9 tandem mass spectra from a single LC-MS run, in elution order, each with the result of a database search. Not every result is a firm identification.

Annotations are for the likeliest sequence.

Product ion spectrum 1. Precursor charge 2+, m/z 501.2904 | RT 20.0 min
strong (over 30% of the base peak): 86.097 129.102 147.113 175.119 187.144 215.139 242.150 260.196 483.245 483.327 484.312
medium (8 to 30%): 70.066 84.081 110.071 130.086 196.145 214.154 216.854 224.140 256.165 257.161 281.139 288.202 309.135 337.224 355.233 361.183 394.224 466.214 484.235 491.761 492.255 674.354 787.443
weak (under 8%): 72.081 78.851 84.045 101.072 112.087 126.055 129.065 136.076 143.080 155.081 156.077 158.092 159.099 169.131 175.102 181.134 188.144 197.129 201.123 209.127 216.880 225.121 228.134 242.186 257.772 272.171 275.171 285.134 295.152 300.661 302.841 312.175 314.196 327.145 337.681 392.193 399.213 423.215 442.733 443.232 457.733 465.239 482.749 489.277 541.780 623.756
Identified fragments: 175.119 (y1); 187.144 (a2); 86.097 (immonium L/I); 215.139 (b2); 394.224 (y7++); 674.354 (y6); 787.443 (y7); 84.081 (immonium K-NH3); 361.183 (y3); 101.072 (immonium Q); 489.277 (y4); 84.045 (immonium E-H2O); 337.681 (y6++); 112.087 (immonium R-NH3); 158.092 (y1-NH3); 300.661 (y5-NH3++); 197.129 (b2-H2O)
Top hit: TIIGQKGER
Confidence: 55%

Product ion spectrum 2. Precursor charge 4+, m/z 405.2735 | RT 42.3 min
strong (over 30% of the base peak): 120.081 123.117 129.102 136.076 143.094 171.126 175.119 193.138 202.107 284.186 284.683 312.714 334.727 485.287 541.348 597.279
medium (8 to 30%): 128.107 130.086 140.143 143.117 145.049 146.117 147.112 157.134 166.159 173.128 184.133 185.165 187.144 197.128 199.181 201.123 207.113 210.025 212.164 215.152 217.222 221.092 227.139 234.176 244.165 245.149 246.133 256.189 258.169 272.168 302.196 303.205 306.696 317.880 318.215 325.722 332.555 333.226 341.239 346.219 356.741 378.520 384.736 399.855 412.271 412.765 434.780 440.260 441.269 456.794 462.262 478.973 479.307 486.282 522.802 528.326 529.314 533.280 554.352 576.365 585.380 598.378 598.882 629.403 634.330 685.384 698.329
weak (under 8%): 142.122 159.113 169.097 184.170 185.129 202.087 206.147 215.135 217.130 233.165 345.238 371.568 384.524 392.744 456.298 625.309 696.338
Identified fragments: no ion series assigned
Top hit: no reliable match

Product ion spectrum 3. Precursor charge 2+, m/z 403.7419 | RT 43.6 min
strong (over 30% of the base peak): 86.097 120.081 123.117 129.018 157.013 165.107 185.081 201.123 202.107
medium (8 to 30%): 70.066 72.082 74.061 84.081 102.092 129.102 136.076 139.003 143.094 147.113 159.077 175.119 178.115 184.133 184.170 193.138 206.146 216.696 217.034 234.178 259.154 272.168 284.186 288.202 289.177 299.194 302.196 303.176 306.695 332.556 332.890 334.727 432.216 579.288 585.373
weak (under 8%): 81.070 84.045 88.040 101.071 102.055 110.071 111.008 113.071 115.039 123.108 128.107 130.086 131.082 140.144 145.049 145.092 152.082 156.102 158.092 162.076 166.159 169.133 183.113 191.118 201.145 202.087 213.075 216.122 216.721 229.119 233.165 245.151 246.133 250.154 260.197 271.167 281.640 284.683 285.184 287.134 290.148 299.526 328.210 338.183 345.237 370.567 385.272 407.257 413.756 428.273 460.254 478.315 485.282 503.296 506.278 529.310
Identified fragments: 86.097 (immonium L/I); 120.081 (immonium F); 129.102 (y1-H2O); 84.081 (immonium K-NH3); 147.113 (y1); 74.061 (a1); 159.077 (b2); 130.086 (y1-NH3); 84.045 (immonium Q-NH3); 260.197 (y2); 131.082 (a2); 101.071 (immonium Q); 287.134 (b3)
Top hit: TGQLFLK
Confidence: 40%

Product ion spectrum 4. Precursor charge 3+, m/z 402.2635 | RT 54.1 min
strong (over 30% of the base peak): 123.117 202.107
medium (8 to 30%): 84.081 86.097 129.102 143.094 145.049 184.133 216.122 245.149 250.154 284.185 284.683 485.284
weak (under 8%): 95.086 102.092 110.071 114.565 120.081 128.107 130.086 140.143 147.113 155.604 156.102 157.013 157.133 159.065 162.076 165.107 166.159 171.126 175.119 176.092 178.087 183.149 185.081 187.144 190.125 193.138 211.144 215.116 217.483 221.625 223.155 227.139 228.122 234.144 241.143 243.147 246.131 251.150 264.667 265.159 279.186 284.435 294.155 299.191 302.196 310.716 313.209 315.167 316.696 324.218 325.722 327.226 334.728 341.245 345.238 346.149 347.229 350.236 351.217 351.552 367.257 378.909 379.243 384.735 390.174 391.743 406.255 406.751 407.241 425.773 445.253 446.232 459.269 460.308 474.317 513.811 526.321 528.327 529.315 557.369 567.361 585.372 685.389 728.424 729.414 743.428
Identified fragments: no ion series assigned
Top hit: unidentified

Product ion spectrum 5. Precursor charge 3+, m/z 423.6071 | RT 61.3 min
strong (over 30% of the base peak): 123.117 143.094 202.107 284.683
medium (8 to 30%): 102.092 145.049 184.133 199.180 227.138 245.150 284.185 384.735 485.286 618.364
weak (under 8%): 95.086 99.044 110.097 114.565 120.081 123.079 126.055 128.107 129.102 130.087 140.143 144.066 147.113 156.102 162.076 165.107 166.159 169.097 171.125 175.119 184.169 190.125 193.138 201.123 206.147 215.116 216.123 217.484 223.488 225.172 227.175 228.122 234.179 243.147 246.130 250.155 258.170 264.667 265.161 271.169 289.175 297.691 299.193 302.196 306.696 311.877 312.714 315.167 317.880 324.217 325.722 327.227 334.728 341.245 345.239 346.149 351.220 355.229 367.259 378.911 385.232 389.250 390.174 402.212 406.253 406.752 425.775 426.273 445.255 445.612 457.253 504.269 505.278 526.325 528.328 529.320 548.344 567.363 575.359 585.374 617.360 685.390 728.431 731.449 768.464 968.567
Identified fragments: no ion series assigned
Top hit: no reliable match

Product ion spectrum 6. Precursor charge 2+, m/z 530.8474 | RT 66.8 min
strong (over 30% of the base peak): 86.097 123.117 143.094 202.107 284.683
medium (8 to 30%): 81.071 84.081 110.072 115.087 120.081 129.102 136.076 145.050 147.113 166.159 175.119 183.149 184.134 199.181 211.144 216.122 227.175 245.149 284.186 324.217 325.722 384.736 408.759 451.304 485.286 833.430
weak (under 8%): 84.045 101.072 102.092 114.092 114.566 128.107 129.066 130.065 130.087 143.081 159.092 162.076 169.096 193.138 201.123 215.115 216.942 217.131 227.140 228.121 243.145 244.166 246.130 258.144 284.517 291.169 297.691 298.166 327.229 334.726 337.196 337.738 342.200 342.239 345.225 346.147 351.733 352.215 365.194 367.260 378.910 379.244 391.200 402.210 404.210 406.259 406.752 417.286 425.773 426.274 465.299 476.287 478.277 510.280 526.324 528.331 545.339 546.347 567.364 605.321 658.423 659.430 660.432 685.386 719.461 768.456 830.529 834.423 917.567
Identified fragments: no ion series assigned
Top hit: not identified

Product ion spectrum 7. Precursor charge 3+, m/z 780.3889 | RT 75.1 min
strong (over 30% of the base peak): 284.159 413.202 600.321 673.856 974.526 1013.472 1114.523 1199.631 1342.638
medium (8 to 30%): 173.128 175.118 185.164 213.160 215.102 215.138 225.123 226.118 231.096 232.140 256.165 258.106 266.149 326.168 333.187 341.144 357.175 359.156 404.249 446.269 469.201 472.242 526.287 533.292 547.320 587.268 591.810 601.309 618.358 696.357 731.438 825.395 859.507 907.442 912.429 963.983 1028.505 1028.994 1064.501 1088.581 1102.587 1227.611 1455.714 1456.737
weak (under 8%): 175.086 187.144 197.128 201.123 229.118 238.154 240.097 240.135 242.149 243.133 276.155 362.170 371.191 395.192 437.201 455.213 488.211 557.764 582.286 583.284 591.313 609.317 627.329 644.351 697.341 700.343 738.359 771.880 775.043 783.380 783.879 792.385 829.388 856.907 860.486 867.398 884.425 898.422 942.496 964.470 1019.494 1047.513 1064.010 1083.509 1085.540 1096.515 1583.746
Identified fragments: no ion series assigned
Top hit: none found
Part of the spectrum fits: VDFPQDQLATLTGR [z=2] - 175.118 (y1); 215.102 (b2); 232.140 (y2); 333.187 (y3); 362.170 (b3); 446.269 (y4); 547.320 (y5); 618.358 (y6); 731.438 (y7); 974.526 (y9); 1102.587 (y10); 1199.631 (y11)

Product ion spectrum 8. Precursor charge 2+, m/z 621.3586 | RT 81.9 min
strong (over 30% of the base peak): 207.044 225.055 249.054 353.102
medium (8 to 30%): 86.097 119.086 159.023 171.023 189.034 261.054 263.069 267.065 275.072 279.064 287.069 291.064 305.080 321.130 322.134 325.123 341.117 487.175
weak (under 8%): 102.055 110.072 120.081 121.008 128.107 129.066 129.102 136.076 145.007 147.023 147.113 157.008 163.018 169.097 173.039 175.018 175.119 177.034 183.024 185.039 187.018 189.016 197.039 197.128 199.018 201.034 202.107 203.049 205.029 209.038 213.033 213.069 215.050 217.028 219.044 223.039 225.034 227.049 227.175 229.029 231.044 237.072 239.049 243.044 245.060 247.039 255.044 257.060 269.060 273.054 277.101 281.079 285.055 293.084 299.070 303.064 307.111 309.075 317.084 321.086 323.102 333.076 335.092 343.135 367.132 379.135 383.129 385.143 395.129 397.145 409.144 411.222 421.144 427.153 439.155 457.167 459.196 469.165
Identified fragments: no ion series assigned
Top hit: unidentified

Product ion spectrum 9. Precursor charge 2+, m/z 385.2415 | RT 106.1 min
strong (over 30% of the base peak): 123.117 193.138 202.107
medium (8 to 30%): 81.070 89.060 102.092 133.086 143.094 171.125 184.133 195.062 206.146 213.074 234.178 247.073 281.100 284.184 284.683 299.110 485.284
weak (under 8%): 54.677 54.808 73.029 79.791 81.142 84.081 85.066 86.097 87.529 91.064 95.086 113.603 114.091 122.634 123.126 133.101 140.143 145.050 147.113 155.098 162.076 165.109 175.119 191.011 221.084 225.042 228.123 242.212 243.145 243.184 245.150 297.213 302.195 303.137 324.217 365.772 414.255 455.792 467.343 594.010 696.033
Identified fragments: no ion series assigned
Top hit: none found

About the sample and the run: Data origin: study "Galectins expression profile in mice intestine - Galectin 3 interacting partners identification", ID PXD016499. The sample was taken from Mus musculus. Experimental condition: strain: C57BL/6; material: jejunum enterocytes. The protein sample was treated with trypsin for digestion. Fragmentation by HCD.